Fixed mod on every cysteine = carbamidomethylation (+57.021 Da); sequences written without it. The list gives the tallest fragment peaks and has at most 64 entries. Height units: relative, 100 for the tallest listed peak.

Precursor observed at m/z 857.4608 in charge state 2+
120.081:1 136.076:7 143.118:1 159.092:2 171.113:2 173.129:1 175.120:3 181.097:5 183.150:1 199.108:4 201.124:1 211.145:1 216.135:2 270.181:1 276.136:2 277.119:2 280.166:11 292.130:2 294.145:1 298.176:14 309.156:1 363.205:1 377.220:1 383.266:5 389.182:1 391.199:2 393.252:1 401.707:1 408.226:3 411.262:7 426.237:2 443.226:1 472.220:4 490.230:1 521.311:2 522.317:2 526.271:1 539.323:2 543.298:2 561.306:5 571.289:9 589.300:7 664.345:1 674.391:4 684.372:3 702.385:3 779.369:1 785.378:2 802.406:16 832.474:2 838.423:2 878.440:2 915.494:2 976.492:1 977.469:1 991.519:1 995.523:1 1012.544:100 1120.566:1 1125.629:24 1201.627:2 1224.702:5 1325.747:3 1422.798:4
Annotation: 136.076: imm(Y); 171.113: internal-PT-CO; 173.129: internal-TV-CO; 175.120: y1; 181.097: internal-PT-H2O; 183.150: internal-IP-CO; 199.108: internal-PT; 201.124: internal-TV; 211.145: internal-IP; 280.166: internal-PTV-H2O; 292.130: b3; 298.176: internal-PTV; 389.182: b4; 401.707: y8 2+; 411.262: internal-PTVI; 472.220: b5-H2O; 490.230: b5; 561.306: a6; 571.289: b6-H2O; 589.300: b6; 674.391: a7; 684.372: b7-H2O; 702.385: b7; 785.378: y8-NH3; 802.406: y8; 915.494: y9; 995.523: y10-NH3; 1012.544: y10; 1125.629: y11; 1224.702: y12; 1325.747: y13; 1422.798: y14
Match: AGYPTVIPIPGATTAER
Confidence in the match: 0.99
Could also be: -
Mods: none; Monoisotopic mass: 1712.9097 Da; Matched intensity: 82%; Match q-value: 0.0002

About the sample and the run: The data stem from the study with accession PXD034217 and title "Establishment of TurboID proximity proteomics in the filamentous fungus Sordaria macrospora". The biological material was derived from Sordaria macrospora. Sample conditions: material: mycelium; medium: Sordaria Westergaard's medium with 50 nM biotin and 40 mg/L arginine; time: 4 days growth; treatment: biotin boost 10 µM, 30 min; extract: biotin affinity purification (Strep-Tactin). Digestion of the proteins employed trypsin. Which instrument? Q Exactive HF. Note that fragments of known charge are reported as if singly charged.